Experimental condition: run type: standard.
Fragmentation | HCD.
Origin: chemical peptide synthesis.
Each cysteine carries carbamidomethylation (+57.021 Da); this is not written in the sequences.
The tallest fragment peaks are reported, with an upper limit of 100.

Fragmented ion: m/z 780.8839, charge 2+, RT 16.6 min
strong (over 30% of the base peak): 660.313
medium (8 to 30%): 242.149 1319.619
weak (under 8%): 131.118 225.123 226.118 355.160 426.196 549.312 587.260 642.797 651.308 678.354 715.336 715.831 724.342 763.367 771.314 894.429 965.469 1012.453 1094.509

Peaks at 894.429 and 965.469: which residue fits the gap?
A residue mass of 71.037, that of alanine (A), matches the observed gap of 71.040.

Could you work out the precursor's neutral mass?
The m/z less the proton mass (1.00728), all multiplied by 2, is 1559.753 Da.

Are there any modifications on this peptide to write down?
No, there is none to report.

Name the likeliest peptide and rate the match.
1. IQPQEASEEPPAHK: 99%

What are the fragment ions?
b2-NH3 (225.123); internal QP (226.118); b2 (242.149); internal PQE (355.160); internal PQEA (426.196); y5 (549.312); y12-H2O++ (651.308); y12++ (660.313); y6 (678.354); y13-H2O++ (715.336); y13-NH3++ (715.831); y13++ (724.342); y8 (894.429); y9 (965.469); b9 (1012.453); y10 (1094.509); y12 (1319.619)

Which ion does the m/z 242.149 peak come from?
For m/z 242.149, the assignment is b2: the first 2 residues (IQ), charge 1+.